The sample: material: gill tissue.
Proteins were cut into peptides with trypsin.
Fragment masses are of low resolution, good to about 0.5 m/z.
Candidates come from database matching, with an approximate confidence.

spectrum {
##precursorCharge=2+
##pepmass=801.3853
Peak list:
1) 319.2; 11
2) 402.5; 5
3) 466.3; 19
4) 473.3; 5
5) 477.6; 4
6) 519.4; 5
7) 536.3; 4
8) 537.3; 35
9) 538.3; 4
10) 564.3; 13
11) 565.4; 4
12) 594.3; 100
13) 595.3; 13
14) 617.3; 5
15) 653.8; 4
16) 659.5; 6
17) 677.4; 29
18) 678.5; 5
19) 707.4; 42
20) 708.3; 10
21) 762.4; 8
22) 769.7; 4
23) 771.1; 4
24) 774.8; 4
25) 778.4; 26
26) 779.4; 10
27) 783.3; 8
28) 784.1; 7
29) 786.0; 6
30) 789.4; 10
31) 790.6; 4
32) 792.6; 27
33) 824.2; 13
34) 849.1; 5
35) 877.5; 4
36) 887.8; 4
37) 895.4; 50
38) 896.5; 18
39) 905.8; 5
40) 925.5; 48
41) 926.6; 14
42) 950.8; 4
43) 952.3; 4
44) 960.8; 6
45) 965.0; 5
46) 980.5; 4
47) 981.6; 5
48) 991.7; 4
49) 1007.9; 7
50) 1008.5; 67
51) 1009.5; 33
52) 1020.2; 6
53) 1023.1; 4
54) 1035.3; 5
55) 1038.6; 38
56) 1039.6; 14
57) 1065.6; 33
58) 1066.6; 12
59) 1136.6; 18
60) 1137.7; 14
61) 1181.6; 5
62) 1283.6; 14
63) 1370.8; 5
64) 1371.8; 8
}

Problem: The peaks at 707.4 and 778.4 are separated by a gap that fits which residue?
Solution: The separation is 71.0, consistent with alanine (A) at residue mass 71.0.

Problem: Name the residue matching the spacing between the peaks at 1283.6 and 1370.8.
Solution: Taking the difference yields 87.2, in agreement with serine (S), residue mass 87.0.

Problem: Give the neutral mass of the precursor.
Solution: 1600.756 Da, from (m/z − 1.00728) × 2.

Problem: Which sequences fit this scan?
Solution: DYDAVLFAIGAM(+15.99)SGR
Posterior probability: 0.99

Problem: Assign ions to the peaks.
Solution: 319.2 = y3, 466.3 = y4, 519.4 = y5-H2O, 536.3 = a5, 537.3 = y5, 538.3 = y5 M+1, 564.3 = b5, 565.4 = b5 M+1, 594.3 = y6, 595.3 = y6 M+1, 659.5 = b6-H2O, 677.4 = b6, 678.5 = b6 M+1, 707.4 = y7, 708.3 = y7 M+1, 778.4 = y8, 779.4 = y8 M+1, 792.6 = precursor-H2O²⁺, 877.5 = b8-H2O, 895.4 = b8, 896.5 = b8 M+1, 925.5 = y9, 926.6 = y9 M+1, 1008.5 = b9, 1009.5 = b9 M+1, 1038.6 = y10, 1039.6 = y10 M+1, 1065.6 = b10, 1066.6 = b10 M+1, 1136.6 = b11, 1137.7 = y11, 1283.6 = b12, 1370.8 = b13

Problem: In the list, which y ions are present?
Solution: y3, y4, y5, y6, y7, y8, y9, y10 and y11.

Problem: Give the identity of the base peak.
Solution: The signal at m/z 594.3 is annotated y6: the last 6 residues (GAMSGR), charge 1+.